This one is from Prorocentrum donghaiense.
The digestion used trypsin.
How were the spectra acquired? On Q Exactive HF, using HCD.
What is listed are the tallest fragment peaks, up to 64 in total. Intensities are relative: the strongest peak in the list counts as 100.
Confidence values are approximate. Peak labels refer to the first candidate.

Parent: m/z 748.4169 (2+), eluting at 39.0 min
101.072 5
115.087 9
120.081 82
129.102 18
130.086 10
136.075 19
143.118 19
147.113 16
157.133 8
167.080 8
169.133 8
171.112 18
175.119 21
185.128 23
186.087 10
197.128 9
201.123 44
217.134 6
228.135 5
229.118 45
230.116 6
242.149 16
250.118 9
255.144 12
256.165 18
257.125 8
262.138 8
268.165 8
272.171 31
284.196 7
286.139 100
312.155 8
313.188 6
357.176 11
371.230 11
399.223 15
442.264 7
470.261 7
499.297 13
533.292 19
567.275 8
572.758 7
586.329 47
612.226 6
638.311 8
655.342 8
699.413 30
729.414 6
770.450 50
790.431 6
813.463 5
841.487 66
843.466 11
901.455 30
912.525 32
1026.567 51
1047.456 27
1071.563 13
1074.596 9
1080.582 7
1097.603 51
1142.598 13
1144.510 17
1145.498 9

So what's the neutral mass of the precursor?
The calculation (m/z − 1.00728) × 2 returns 1494.819 Da.

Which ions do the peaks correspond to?
286.139 is b3, 841.487 is y8, 1097.603 is y11, 1026.567 is y10, 770.450 is y7, 586.329 is y5, 229.118 is b2, 201.123 is a2, 912.525 is y9, 272.171 is y2, 699.413 is y6, 185.128 is internal LA, 175.119 is y1, 143.118 is internal LG-CO, 256.165 is internal AAL, 171.112 is internal LG, 242.149 is internal GLA, 399.223 is b4, 499.297 is y4, 255.144 is y2-NH3, 371.230 is a4, 186.087 is internal AN, 567.275 is b6-NH3, 157.133 is internal LA-CO, 638.311 is b7-NH3, 655.342 is b7, 257.125 is internal ANA, 470.261 is b5, 1080.582 is y11-NH3, 442.264 is a5, 284.196 is internal LGL, 101.072 is imm Q, 228.135 is internal VQ

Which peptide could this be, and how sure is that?
DLGLANAAALSVQPR
Match confidence: very high, 99%
Other possibilities: none

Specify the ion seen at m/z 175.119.
The signal at m/z 175.119 is annotated y1: the last residue (R), charge 1+.

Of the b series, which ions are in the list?
b2, b3, b4, b5 and b7.

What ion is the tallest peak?
The ion b3 gives the peak at m/z 286.139; it corresponds to the first 3 residues (DLG), charge 1+.